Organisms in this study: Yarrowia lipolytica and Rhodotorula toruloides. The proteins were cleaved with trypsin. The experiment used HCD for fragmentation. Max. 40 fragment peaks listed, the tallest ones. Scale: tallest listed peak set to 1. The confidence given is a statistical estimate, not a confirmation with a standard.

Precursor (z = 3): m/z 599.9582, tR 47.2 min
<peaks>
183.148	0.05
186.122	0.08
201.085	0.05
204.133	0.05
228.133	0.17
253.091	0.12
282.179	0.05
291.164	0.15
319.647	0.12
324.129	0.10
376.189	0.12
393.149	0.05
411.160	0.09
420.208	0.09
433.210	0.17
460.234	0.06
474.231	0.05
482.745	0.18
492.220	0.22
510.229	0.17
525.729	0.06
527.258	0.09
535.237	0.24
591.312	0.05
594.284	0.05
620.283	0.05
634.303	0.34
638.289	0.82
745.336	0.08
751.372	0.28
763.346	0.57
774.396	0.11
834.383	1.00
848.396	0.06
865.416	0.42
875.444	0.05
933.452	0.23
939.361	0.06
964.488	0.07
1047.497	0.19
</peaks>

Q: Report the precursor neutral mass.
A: Neutral mass = 3 × (m/z − 1.00728) = 1796.853 Da.

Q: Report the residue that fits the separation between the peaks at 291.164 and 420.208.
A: A residue mass of 129.043, that of glutamate (E), matches the observed gap of 129.044.

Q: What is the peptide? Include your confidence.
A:
* DHASVQINVAEVDESGK, 0.99

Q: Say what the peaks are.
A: {"834.38": "y8", "638.29": "b6", "763.35": "y7", "865.42": "b8", "634.30": "y6", "751.37": "b7", "535.24": "y5", "933.45": "y9", "492.22": "b5-H2O", "1047.50": "y10", "482.75": "b9++", "510.23": "b5", "433.21": "b8++", "228.13": "internal VQ", "291.16": "y3", "319.65": "b6++", "253.09": "b2", "376.19": "b7++", "324.13": "b3", "420.21": "y4", "411.16": "b4", "186.12": "y2-H2O", "745.34": "y7-H2O", "964.49": "b9", "848.40": "b8-NH3", "201.09": "internal AE", "393.15": "b4-H2O", "204.13": "y2", "594.28": "parent-NH3+++", "474.23": "b9-NH3++", "620.28": "b6-H2O"}

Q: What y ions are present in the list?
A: y2, y3, y4, y5, y6, y7, y8, y9 and y10.

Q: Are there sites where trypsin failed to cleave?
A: There are none.